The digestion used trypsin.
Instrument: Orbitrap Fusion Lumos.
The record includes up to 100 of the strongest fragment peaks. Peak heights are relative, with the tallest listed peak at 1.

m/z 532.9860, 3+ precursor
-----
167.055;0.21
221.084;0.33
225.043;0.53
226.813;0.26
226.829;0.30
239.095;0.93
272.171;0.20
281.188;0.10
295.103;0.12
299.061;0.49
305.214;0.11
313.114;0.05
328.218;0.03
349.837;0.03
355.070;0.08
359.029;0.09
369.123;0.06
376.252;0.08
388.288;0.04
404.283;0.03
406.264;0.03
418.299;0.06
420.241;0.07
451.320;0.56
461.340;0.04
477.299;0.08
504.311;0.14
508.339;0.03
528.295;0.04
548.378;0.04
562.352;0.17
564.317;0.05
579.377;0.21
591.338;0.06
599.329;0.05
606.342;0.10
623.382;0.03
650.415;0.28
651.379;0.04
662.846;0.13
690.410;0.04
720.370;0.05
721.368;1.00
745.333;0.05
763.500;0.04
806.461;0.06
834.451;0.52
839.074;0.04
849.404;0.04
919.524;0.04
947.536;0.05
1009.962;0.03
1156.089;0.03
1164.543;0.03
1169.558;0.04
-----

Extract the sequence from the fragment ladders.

The precursor has m/z 532.9860 and charge 3+, which gives a neutral mass of 1595.936 Da.

y series, read from the C-terminus, starting from water plus a proton (19.018):
y1 451.320: +432.302 = K(+304.21)
y2 579.377: +128.057 = Q
y3 650.415: +71.038 = A
y4 763.500: +113.085 = L/I
MH+ - last y ion: 833.44 = an unread stretch

b ions, from the N-terminus, starting at a proton (1.007):
b1 406.264: +405.257 = T with the terminal +304.21
b2 477.299: +71.035 = A
b3 606.342: +129.043 = E
b4 721.368: +115.026 = D
b5 834.451: +113.083 = L/I
b6 947.536: +113.085 = L/I
Between the last b ion and the whole peptide (MH+ - H2O): 631.40 = an unread stretch

Assigned peptide [+304.2071]-TAEDLLAQK[+304.2071], theoretical mass 1595.938 Da. Note that the steps do not separate L from I.

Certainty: 99%
Annotated peaks: 305.214 is cleaved tag, 406.264 is b_1, 451.320 is y_1, 477.299 is b_2, 562.352 is y_2-NH3, 579.377 is y_2, 606.342 is b_3, 650.415 is y_3, 721.368 is b_4, 763.500 is y_4, 806.461 is a_5, 834.451 is b_5, 947.536 is b_6